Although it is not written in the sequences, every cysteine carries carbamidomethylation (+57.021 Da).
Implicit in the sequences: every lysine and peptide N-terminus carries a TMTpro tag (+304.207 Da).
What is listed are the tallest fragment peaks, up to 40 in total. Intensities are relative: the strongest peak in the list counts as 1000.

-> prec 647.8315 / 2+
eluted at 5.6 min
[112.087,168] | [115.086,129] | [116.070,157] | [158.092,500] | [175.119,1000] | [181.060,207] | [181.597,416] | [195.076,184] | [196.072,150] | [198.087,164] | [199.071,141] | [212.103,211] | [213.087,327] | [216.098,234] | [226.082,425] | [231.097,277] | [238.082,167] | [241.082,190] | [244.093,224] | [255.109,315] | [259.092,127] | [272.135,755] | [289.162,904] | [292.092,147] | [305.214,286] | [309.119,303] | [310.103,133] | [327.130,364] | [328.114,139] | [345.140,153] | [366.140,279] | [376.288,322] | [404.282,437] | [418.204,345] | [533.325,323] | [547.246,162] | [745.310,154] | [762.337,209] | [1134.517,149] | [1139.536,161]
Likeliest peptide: VENTEENR (99%)
PTMs: only the fixed ones | Chemical formula: C46[13C]7H88N14[15N]2O21 | Calculated monoisotopic mass: 1293.6485 Da | Backbone bonds with an ion: 6 of 7 | Residues whose order the peaks leave open: N3-T4
Peaks accounted for: 112.087 immonium R-NH3; 158.092 y1-NH3+; 175.119 y1+; 198.087 int NT-H2O; 213.087 int TE-H2O; 216.098 int NT; 226.082 int EN-H2O; 231.097 int TE; 241.082 int EE-H2O; 244.093 int EN; 259.092 int EE; 272.135 y2-NH3+; 289.162 y2+; 305.214 cleaved tag; 327.130 int ENT-H2O; 345.140 int ENT; 376.288 a1+; 404.282 b1+; 418.204 y3+; 533.325 b2+; 547.246 y4+; 745.310 y6-NH3+; 762.337 y6+

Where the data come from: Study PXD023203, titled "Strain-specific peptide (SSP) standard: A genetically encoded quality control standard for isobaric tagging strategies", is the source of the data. Species of origin: Mus musculus. Sample conditions: material: liver; mixed channels: liver from 8 mouse strains (129S1/SvImJ, A/J, C57BL/6J, CAST/EiJ, NOD/ShiLtJ, NZO/HlLtJ, PWK/PhJ, WSB/EiJ). Proteolysis was carried out with trypsin. Instrument and fragmentation method: Orbitrap Eclipse, HCD.